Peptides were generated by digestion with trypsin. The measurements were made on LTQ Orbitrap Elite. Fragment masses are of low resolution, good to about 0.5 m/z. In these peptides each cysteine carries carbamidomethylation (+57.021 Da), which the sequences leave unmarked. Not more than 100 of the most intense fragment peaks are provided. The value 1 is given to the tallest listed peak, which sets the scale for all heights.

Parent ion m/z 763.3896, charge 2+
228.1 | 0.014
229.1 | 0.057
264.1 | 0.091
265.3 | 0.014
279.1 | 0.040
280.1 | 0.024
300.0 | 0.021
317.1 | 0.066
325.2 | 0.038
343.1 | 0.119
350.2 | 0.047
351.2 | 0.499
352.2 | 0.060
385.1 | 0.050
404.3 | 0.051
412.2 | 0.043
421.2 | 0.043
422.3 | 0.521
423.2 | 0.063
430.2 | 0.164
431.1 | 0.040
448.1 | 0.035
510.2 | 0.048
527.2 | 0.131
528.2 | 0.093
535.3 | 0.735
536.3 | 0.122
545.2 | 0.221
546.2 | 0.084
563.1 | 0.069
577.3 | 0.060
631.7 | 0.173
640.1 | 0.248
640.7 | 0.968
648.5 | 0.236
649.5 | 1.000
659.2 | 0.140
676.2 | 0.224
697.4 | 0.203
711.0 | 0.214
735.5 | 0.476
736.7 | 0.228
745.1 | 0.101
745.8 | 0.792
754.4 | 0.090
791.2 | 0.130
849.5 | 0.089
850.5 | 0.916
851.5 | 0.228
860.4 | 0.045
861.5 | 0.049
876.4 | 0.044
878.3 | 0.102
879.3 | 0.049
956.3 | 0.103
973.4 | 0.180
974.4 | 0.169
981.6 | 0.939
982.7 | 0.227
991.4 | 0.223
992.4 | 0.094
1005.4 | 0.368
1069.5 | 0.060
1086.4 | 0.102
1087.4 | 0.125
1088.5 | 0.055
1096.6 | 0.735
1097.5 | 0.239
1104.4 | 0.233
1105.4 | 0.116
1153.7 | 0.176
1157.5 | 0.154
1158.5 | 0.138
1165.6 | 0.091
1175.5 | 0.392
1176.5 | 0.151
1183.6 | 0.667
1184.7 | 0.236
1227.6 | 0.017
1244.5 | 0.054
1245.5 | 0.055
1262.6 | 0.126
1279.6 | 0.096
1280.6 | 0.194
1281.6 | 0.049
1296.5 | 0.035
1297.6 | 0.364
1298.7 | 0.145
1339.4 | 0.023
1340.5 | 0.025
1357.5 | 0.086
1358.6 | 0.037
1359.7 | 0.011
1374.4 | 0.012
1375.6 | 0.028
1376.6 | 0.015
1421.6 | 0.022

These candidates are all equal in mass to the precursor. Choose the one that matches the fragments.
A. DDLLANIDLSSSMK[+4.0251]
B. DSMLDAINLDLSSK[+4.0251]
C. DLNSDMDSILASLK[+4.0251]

It's C: DLNSDMDSILASLK[+4.0251]. Tally of matched b and y ions: 7 for A, 5 for B and 24 for C.

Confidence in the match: firm
What each peak is: {"264.1": "y(2)", "351.2": "y(3)", "422.3": "y(4)", "535.3": "y(5)", "648.5": "y(6)", "735.5": "y(7)", "850.5": "y(8)", "981.6": "y(9)", "1096.6": "y(10)", "1183.6": "y(11)", "1297.6": "y(12)", "649.5": "y(12)²⁺", "229.1": "b(2)", "343.1": "b(3)", "430.2": "b(4)", "545.2": "b(5)", "676.2": "b(6)", "791.2": "b(7)", "878.3": "b(8)", "991.4": "b(9)", "1104.4": "b(10)", "1175.5": "b(11)", "1262.6": "b(12)", "1375.6": "b(13)", "404.3": "y(4)-H2O", "1165.6": "y(11)-H2O", "1279.6": "y(12)-H2O", "1280.6": "y(12)-NH3", "325.2": "b(3)-H2O", "412.2": "b(4)-H2O", "527.2": "b(5)-H2O", "659.2": "b(6)-NH3", "860.4": "b(8)-H2O", "973.4": "b(9)-H2O", "1086.4": "b(10)-H2O", "1087.4": "b(10)-NH3", "1157.5": "b(11)-H2O", "1244.5": "b(12)-H2O", "1245.5": "b(12)-NH3", "1357.5": "b(13)-H2O", "754.4": "prec-H2O²⁺", "352.2": "y(3)+i", "423.2": "y(4)+i", "431.1": "b(4)+i", "536.3": "y(5)+i", "546.2": "b(5)+i", "851.5": "y(8)+i", "879.3": "b(8)+i", "982.7": "y(9)+i", "992.4": "b(9)+i", "1088.5": "b(10)-NH3+i", "1097.5": "y(10)+i", "1105.4": "b(10)+i", "1176.5": "b(11)+i", "1184.7": "y(11)+i", "1281.6": "y(12)-NH3+i", "1298.7": "y(12)+i", "1376.6": "b(13)+i"}